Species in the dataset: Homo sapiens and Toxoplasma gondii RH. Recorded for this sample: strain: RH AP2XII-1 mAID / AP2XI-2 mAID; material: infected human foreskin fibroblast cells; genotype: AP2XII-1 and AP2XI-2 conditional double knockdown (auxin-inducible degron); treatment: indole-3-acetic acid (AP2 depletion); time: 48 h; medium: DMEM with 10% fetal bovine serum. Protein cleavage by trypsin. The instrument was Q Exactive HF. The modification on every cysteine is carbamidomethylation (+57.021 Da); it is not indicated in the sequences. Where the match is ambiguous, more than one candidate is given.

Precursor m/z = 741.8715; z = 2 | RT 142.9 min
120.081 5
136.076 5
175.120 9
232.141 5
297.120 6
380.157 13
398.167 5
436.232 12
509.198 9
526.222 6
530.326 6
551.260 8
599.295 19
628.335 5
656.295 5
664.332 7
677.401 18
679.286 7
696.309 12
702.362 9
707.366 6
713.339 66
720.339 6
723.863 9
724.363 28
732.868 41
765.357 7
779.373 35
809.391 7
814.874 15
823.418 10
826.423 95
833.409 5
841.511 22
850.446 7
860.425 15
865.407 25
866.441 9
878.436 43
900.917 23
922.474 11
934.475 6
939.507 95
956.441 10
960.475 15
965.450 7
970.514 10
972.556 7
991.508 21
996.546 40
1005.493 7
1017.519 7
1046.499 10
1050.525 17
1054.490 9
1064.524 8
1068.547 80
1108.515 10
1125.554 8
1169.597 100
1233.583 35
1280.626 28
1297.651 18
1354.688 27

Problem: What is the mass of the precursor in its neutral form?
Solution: The value is 1481.728 Da, the product of (m/z − 1.00728) and 2.

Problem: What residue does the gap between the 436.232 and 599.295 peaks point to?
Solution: Observed difference: 163.063. Matching residue: tyrosine (Y). Residue mass: 163.063.

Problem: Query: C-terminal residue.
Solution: R = arginine.

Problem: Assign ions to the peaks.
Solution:
y9	1169.597
y6	826.423
y7	939.507
y8	1068.547
y5	713.339
prec-H2O 2+	732.868
y10-NH3	1280.626
y11	1354.688
y4	599.295
y10	1297.651
y3	436.232
y5-NH3	696.309
y7-NH3	922.474
y1	175.120
b8-H2O	866.441
y6-NH3	809.391
b3-NH3	297.120
b5-H2O	526.222
imm Y	136.076
b4-NH3	398.167
imm F	120.081

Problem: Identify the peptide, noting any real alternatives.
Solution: QGQTELLNYFNR - 99%